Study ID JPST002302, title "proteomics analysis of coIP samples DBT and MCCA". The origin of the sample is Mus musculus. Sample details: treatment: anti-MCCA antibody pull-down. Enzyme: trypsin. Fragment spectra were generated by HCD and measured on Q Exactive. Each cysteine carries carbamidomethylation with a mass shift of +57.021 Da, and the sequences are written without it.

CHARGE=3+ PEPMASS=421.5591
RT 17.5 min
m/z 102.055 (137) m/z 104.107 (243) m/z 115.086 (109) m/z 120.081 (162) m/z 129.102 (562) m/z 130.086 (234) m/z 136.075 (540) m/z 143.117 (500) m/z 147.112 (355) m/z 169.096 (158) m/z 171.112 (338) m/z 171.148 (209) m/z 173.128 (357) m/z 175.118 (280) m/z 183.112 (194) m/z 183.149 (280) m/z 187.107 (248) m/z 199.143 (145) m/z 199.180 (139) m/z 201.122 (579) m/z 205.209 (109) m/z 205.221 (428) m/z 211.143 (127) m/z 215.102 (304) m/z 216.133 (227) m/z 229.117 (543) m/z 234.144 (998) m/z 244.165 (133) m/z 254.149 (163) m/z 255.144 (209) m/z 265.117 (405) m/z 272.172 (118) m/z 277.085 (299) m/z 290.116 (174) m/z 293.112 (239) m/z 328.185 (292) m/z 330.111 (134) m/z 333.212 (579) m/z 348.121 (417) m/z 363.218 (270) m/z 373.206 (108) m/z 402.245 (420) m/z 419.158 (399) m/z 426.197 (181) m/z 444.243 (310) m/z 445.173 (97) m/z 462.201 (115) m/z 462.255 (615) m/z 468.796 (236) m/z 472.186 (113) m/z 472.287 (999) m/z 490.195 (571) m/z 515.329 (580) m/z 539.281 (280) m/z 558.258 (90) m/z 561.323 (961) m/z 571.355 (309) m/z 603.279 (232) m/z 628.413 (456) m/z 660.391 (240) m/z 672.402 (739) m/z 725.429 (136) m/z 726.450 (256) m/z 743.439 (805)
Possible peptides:
1. AAM(ox)EALVVEVSK, very strong, 99%
Modifications: oxidation on M3 | Formula: C54H95N13O19S | Calculated monoisotopic mass: 1261.6588 Da | Precursor error: -2.6 ppm | Matched intensity: 39% | Bond coverage: 9 of 11 | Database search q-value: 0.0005 | From protein: ATP-dependent RNA helicase A (Dhx9, O70133) | Location: 1106-1117 | Observed mass: 1261.655 Da
Fragment annotation:
m/z 102.055 (137)[immonium E] m/z 104.107 (243)[n/a] m/z 115.086 (109)[a2] m/z 120.081 (162)[n/a] m/z 129.102 (562)[y1-H2O] m/z 130.086 (234)[y1-NH3] m/z 136.075 (540)[n/a] m/z 143.117 (500)[n/a] m/z 147.112 (355)[y1] m/z 169.096 (158)[n/a] m/z 171.112 (338)[n/a] m/z 171.148 (209)[n/a] m/z 173.128 (357)[n/a] m/z 175.118 (280)[n/a] m/z 183.112 (194)[n/a] m/z 183.149 (280)[n/a] m/z 187.107 (248)[n/a] m/z 199.143 (145)[n/a] m/z 199.180 (139)[n/a] m/z 201.122 (579)[n/a] m/z 205.209 (109)[n/a] m/z 205.221 (428)[n/a] m/z 211.143 (127)[n/a] m/z 215.102 (304)[n/a] m/z 216.133 (227)[y2-H2O] m/z 229.117 (543)[n/a] m/z 234.144 (998)[y2] m/z 244.165 (133)[n/a] m/z 254.149 (163)[n/a] m/z 255.144 (209)[n/a] m/z 265.117 (405)[n/a] m/z 272.172 (118)[n/a] m/z 277.085 (299)[n/a] m/z 290.116 (174)[b3] m/z 293.112 (239)[n/a] m/z 328.185 (292)[int. VVE] m/z 330.111 (134)[int. AM(ox)E-H2O] m/z 333.212 (579)[y3] m/z 348.121 (417)[int. AM(ox)E] m/z 363.218 (270)[n/a] m/z 373.206 (108)[n/a] m/z 402.245 (420)[n/a] m/z 419.158 (399)[b4] m/z 426.197 (181)[b5-CH4SO] m/z 444.243 (310)[y4-H2O] m/z 445.173 (97)[n/a] m/z 462.201 (115)[a5] m/z 462.255 (615)[y4] m/z 468.796 (236)[n/a] m/z 472.186 (113)[b5-H2O] m/z 472.287 (999)[n/a] m/z 490.195 (571)[b5] m/z 515.329 (580)[n/a] m/z 539.281 (280)[b6-CH4SO] m/z 558.258 (90)[n/a] m/z 561.323 (961)[y5] m/z 571.355 (309)[n/a] m/z 603.279 (232)[b6] m/z 628.413 (456)[n/a] m/z 660.391 (240)[y6] m/z 672.402 (739)[n/a] m/z 725.429 (136)[n/a] m/z 726.450 (256)[n/a] m/z 743.439 (805)[n/a]